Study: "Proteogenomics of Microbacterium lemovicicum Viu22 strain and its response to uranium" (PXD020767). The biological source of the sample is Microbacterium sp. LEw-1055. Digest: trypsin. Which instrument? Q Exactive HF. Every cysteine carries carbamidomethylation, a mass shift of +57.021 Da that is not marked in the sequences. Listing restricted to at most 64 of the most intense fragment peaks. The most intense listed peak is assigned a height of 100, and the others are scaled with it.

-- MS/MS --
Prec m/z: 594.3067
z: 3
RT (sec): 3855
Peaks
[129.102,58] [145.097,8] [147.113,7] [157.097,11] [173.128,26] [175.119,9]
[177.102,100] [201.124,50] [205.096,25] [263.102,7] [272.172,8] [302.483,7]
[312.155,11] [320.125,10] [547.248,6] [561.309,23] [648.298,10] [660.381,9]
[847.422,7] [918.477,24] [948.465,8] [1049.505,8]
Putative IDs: {"GFDITVVTTAKTDAEGR": "99%"}
Modifications: none
Calculated monoisotopic mass: 1779.9003 Da
Error: -1.1 ppm
Explained intensity: 62%
Cleavages seen: 8 of 16
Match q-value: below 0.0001
Neutral mass: 1779.898 Da
Order not fixed by the main ion series: G1-F2, I4-V7, A10-K11, D13-G16
Ion assignments:
- y1 +R, 175.119
- y5, 547.248
- y6 +T, 648.298
- y8 +AK, 847.422
- y9 +T, 948.465
- y10 +T, 1049.505
- b2 +GF, 205.096
- b3 +D, 320.125
- a2, 177.102
- internal-TV-CO, 173.128
- internal-TV, 201.124
- internal-FD, 263.102